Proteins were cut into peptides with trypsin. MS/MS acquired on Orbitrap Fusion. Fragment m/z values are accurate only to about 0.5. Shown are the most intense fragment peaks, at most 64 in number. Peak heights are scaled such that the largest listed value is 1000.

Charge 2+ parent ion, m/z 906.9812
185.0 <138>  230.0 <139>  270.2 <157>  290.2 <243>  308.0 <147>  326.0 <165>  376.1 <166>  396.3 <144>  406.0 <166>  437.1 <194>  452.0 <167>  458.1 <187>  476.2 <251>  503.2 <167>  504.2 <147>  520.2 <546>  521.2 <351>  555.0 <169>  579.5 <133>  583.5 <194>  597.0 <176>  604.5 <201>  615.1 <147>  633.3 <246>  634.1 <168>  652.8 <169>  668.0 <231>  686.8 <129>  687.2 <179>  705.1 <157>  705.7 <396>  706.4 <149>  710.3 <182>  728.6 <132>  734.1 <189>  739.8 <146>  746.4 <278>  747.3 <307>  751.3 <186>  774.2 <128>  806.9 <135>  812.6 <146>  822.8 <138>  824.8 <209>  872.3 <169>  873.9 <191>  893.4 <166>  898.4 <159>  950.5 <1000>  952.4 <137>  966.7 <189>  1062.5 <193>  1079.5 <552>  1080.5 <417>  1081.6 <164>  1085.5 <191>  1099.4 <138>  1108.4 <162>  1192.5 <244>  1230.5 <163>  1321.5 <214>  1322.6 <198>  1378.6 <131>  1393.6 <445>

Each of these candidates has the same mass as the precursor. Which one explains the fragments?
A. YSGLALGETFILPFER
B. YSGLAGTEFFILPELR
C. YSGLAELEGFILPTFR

The peptide is YSGLAELEGFILPTFR (C). Matched b and y ions stand at 4 for A, 3 for B and 12 for C.

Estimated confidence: confident
Fragment matches:
308.0	b3
406.0	y3-NH3
503.2	y4-NH3
520.2	y4
597.0	y10^2
633.3	y5
706.4	a7
734.1	b7
746.4	y6
893.4	y7
950.5	y8
1062.5	y9-NH3
1079.5	y9
1080.5	y9 isotope
1192.5	y10
1321.5	y11
1322.6	y11 isotope